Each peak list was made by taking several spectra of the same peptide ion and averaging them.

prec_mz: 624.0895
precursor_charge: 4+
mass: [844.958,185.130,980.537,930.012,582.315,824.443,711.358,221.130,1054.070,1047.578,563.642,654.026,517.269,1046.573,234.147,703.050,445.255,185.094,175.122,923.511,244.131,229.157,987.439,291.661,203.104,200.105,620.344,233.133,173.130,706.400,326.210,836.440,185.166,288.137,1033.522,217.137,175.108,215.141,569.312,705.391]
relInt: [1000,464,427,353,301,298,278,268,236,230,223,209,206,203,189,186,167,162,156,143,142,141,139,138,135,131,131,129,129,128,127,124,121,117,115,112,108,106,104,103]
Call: ALTTFTGLPHRFEVVLEHNGVR (prob. 0.99)
Elemental formula: C113H177N33O31
Calculated mass: 2492.3288 Da
Protein match: UDP-N-acetylmuramoylalanine--D-glutamate ligase (murD, P14900)
Protein positions: 293-314
Order taken from the database: A1-L2, G7-L8, P9-V14, N19-V21
Assignments: 175.108: int(TT-CO) | 175.122: y1 | 185.094: int(TT-H2O) | 185.130: b2 | 203.104: int(TT) | 215.141: int(LT) | 291.661: y5²⁺ | 445.255: y4 | 563.642: y14³⁺ | 582.315: y5 | 620.344: y16³⁺ | 654.026: y17³⁺ | 703.050: y18³⁺ | 711.358: y6 | 824.443: y7 | 836.440: y14-NH3²⁺ | 844.958: y14²⁺ | 923.511: y8 | 930.012: y16²⁺ | 980.537: y17²⁺ | 1054.070: y18²⁺

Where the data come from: The material is from Escherichia coli. MS2 fragmentation method: HCD.